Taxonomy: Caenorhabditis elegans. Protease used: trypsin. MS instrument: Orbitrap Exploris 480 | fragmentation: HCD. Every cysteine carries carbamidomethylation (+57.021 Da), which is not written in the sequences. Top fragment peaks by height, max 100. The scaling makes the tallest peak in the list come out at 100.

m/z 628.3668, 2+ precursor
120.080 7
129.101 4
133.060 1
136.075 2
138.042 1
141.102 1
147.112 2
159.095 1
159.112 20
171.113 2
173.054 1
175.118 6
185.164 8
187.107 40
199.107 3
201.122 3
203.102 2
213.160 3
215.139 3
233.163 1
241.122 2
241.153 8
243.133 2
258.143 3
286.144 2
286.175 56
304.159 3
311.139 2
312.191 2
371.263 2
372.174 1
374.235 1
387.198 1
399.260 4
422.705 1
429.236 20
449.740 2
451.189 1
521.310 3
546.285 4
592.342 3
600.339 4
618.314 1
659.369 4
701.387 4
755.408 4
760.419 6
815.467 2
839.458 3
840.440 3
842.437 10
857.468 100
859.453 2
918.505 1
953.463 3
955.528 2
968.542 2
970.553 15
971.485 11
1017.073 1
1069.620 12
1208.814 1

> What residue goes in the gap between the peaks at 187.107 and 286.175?
It works out to 99.068, which fits valine (V) (residue mass 99.068).

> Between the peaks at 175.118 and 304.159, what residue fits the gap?
gap=129.041; residue=glutamate (E); residue mass=129.043

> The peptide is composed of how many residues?
Its length is 11 residues.

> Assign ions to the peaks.
175.118: y1
304.159: y2
546.285: y4
659.369: y5
760.419: y6
857.468: y7
429.236: y7++
970.553: y8
1069.620: y9
187.107: b2
286.175: b3
399.260: b4
839.458: y7-H2O
840.440: y7-NH3
159.112: a2
371.263: a4
171.113: PT-CO internal
185.164: VI-CO internal
199.107: PT internal
213.160: VI internal
215.139: TI internal
243.133: LE internal
312.191: IPT internal
372.174: LEE internal

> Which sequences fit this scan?
SVVIPTILEER
Assignment confidence: 99%
Next best: n/a